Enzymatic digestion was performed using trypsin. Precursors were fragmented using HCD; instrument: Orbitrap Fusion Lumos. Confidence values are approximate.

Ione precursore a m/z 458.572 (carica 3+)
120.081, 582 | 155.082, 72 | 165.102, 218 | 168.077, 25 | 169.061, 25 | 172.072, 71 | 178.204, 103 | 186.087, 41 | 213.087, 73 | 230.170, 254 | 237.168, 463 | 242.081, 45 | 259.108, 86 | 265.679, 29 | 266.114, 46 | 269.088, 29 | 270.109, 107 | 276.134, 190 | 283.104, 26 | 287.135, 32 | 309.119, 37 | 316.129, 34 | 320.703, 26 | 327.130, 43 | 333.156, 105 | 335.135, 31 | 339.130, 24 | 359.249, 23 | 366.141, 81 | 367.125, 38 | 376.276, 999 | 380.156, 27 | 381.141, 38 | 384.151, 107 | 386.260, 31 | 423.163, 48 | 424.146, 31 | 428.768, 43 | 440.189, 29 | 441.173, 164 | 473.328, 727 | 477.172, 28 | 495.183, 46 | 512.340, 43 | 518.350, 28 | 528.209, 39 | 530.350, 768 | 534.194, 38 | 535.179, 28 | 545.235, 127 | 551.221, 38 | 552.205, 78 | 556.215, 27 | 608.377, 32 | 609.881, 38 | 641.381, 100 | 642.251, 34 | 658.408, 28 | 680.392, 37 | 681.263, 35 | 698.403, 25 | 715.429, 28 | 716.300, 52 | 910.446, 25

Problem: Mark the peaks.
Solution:
m/z 376.28: y1
m/z 530.35: y3
m/z 473.33: y2
m/z 120.08: F immonium
m/z 237.17: y2++
m/z 230.17: whole tag
m/z 276.13: b2
m/z 545.24: b5
m/z 384.15: int(GPDN)
m/z 270.11: int(GPD)
m/z 333.16: b3
m/z 641.38: y4-NH3
m/z 259.11: b2-NH3
m/z 213.09: int(PD)
m/z 155.08: int(GP)
m/z 172.07: int(NG)
m/z 716.30: b7
m/z 512.34: y3-H2O
m/z 327.13: int(PDN)
m/z 186.09: int(QG)
m/z 528.21: b5-NH3
m/z 642.25: b6-NH3
m/z 316.13: b3-NH3
m/z 265.68: y3++
m/z 715.43: y5
m/z 658.41: y4
m/z 698.40: y5-NH3
m/z 359.25: y1-NH3

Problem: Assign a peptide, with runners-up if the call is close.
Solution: FQGPDNGQGPK[TMT6plex]
Probability: 99%

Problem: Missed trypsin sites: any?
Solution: Count: 0.

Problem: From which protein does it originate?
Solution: Thioredoxin-like protein 1 (Txnl1, Q8CDN6), residues 182 to 192.